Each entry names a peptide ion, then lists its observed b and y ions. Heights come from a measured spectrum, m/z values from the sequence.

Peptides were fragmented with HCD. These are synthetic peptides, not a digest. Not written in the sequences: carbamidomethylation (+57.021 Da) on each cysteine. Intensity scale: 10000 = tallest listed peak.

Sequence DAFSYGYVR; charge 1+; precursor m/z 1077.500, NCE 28
962.473	10000 <y8>
175.119	2363 <y1>
641.257	754 <b6>
804.320	619 <b7>
421.172	414 <b4>
657.336	396 <y5>
494.272	391 <y4>
334.140	353 <b3>
744.367	297 <y6>
891.436	218 <y7>
274.187	202 <y2>
437.251	173 <y3>

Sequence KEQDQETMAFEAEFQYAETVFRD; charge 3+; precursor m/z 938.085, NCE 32
837.410	10000 <y7>
1000.473	8877 <y8>
766.373	6440 <y6>
637.330	5112 <y5>
1061.457	5093 <b9>
437.214	4893 <y3>
1128.532	3220 <y9>
536.283	3191 <y4>
290.146	3181 <y2>
1275.600	3132 <y10>
990.420	2374 <b8>
531.232	2197 <b9++>
1208.525	2162 <b10>
859.379	2087 <b7>
669.288	1984 <b11++>
769.327	1659 <b13++>
219.111	1493 <y3++>
758.332	1334 <b6>
501.230	1075 <b4>

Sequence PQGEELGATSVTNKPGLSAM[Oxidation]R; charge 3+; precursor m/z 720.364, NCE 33
747.382	10000 <y7>
226.119	7651 <b2>
967.486	2571 <y19++>
753.391	1804 <y15++>
711.331	1708 <b7>
175.119	1587 <y1>
412.183	1506 <b4>
541.225	1372 <b5>
283.140	1288 <b3>
689.361	1213 <y13++>
654.309	1186 <b6>
1090.567	1181 <y10>
874.454	1053 <y17++>
809.933	1039 <y16++>
650.329	933 <y6>
374.195	861 <y7++>
480.223	790 <y4>
782.368	775 <b8>
545.787	678 <y10++>
883.416	660 <b9>
970.448	637 <b10>
875.477	594 <y8>
989.520	554 <y9>
438.242	549 <y8++>
1505.774	473 <y15>
297.157	413 <y5++>
1284.607	400 <b13>
724.880	382 <y14++>
1276.668	374 <y12>
1377.715	297 <y13>
755.381	292 <b15++>
638.838	276 <y12++>

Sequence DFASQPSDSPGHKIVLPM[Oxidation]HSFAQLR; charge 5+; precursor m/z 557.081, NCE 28
745.056	10000 <y20+++>
263.103	5151 <b2>
551.777	4426 <y9++>
683.695	4331 <y18+++>
616.342	2783 <y16+++>
712.705	2646 <y19+++>
334.140	2434 <b3>
645.352	2391 <y17+++>
721.399	2021 <y6>
634.367	1392 <y5>
714.395	949 <y12++>
421.172	944 <b4>
175.119	905 <y1>
608.319	848 <y10++>
429.733	737 <y7++>
858.458	715 <y7>
549.230	617 <b5>
657.853	611 <y11++>
487.299	493 <y4>
924.009	447 <y16++>
1102.546	378 <y9>
967.525	292 <y17++>
875.483	275 <y15++>
416.262	217 <y3>
288.203	168 <y2>

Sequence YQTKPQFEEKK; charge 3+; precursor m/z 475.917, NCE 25
567.811	10000 <y9++>
292.129	4883 <b2>
631.841	2498 <y10++>
905.473	2004 <y7>
453.240	1912 <y7++>
275.208	1733 <y2>
147.113	1644 <y1>
517.287	756 <y8++>
404.250	291 <y3>
680.361	270 <y5>
533.293	225 <y4>
393.177	188 <b3>
340.684	152 <y5++>
576.272	144 <b9++>
640.320	120 <b10++>
1151.537	108 <b9>
511.751	88 <b8++>
808.420	62 <y6>
1022.494	61 <b8>
447.229	60 <b7++>
746.383	39 <b6>
373.695	38 <b6++>
1033.568	35 <y8>
521.272	27 <b4>
309.666	25 <b5++>
893.452	23 <b7>
267.150	21 <y4++>
138.108	21 <y2++>
261.140	14 <b4++>
202.629	14 <y3++>
404.714	9 <y6++>
618.325	8 <b5>

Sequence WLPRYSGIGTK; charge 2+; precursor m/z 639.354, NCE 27
978.537	10000 <y9>
489.772	9771 <y9++>
147.113	4683 <y1>
305.182	2834 <y3>
973.525	2710 <b8>
1131.595	2642 <b10>
300.171	2357 <b2>
1030.547	2125 <b9>
248.160	1471 <y2>
546.314	1039 <y10++>
860.441	768 <b7>
803.420	563 <b6>
475.287	540 <y5>
566.301	505 <b10++>
553.325	470 <b4>
1091.621	448 <y10>
725.383	345 <y7>
562.320	343 <y6>
418.266	289 <y4>
515.777	285 <b9++>
716.388	228 <b5>

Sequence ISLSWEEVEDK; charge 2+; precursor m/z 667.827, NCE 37
201.123	10000 <b2>
262.140	4941 <y2>
748.336	4722 <y6>
1021.447	4429 <y8>
490.251	4424 <y4>
147.113	3845 <y1>
391.182	3594 <y3>
619.293	3542 <y5>
934.415	2668 <y7>
1221.563	1940 <y10>
1134.531	1389 <y9>